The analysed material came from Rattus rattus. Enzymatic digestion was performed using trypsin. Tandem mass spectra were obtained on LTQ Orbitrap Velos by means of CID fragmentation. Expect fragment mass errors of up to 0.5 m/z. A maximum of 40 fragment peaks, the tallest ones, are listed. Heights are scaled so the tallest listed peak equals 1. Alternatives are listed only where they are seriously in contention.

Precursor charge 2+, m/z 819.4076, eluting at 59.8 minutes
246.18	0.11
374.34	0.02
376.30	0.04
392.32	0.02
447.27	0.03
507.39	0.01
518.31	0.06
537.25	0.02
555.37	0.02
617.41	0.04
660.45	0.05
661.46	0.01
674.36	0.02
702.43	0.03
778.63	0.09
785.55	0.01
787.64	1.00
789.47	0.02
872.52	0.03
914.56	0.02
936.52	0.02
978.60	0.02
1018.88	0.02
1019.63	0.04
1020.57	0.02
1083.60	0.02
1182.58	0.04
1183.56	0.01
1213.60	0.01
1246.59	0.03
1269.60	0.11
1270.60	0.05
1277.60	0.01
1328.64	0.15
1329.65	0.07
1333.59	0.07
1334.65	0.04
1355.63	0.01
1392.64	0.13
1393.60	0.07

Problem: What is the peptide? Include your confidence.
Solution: (itraq8)-SYFM(ox)ESLVDAR
P(correct): 0.99

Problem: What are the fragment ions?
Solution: 246.18 [y2] | 392.32 [b1] | 660.45 [y6] | 661.46 [y6 13C] | 674.36 [a3] | 702.43 [b3] | 789.47 [y7] | 936.52 [y8] | 978.60 [b5] | 1083.60 [y9] | 1246.59 [y10] | 1277.60 [b8] | 1392.64 [b9] | 1393.60 [b9 13C]

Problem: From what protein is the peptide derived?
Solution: Liprin-alpha-3 (Ppfia3, Q91Z79, Rattus norvegicus), residues 970 to 980 (other genes whose proteins hold it: 1).